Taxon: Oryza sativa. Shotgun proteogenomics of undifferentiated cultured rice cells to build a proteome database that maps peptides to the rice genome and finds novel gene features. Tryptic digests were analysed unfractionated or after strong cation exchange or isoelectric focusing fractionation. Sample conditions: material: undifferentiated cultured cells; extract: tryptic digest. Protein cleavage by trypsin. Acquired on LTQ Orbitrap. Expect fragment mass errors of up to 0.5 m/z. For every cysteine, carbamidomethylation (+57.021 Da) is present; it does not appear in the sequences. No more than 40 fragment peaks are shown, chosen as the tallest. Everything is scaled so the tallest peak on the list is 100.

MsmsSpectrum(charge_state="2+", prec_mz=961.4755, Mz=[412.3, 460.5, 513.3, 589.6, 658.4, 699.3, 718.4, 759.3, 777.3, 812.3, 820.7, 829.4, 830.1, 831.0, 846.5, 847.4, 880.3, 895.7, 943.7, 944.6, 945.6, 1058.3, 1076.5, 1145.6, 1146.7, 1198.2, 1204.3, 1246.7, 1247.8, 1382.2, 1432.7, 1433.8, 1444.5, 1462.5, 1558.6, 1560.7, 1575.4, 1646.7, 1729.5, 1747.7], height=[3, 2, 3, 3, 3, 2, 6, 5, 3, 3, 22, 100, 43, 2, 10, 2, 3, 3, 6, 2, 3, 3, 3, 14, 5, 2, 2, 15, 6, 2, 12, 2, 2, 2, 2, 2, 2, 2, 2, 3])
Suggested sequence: YTPQWTWLQEELATR
Posterior probability: 99%
Theoretical neutral mass: 1920.9370 Da
Precursor mass error: -0.3 ppm
Explained intensity: 72%
Bond coverage: 9 of 14
Protein: Purple acid phosphatase (LOC_Os12g44020, Q2QLL9)
Residues: 289-303
Species: Oryza sativa
Residues the ladder does not order: P3-Q4, W7-L8, L12-T14
Peak assignments: 829.4 = y_13 2+, 820.7 = y_13-H2O 2+, 1246.7 = y_10, 1145.6 = y_9, 1432.7 = y_11, 846.5 = y_7, 1247.8 = y_10 isotope, 718.4 = y_6, 1146.7 = y_9 isotope, 759.3 = b_6-H2O, 1076.5 = b_8, 880.3 = y_14 2+, 945.6 = b_7-H2O, 1747.7 = b_14, 658.4 = b_5-H2O, 777.3 = b_6, 847.4 = y_7 isotope, 1558.6 = b_12-NH3, 1462.5 = b_11, 1433.8 = y_11 isotope